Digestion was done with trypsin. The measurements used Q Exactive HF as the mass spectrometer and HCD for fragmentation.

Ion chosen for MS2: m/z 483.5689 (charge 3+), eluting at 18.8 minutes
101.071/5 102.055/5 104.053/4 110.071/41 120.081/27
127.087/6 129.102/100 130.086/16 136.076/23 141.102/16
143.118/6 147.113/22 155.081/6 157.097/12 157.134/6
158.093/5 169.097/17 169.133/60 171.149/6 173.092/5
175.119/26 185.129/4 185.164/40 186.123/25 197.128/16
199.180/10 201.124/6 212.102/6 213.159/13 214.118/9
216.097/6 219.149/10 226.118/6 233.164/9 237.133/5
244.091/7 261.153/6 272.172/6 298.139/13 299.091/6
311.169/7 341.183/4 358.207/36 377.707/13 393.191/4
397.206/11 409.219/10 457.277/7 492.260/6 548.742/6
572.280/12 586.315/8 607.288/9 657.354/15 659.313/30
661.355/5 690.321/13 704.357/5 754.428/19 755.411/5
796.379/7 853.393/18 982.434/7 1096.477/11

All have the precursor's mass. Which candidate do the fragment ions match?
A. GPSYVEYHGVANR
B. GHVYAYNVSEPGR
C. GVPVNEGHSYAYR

C - GVPVNEGHSYAYR.

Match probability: 99%
Peaks accounted for:
  129.102 a(2)
  110.071 imm. H
  659.313 y(5)
  175.119 y(1)
  136.076 imm. Y
  853.393 y(7)
  572.280 y(4)
  157.097 b(2)
  1096.477 y(9)
  409.219 y(3)
  311.169 int PVN
  796.379 y(6)
  982.434 y(8)
  548.742 y(9)++
  158.093 y(1)-NH3
  102.055 imm. E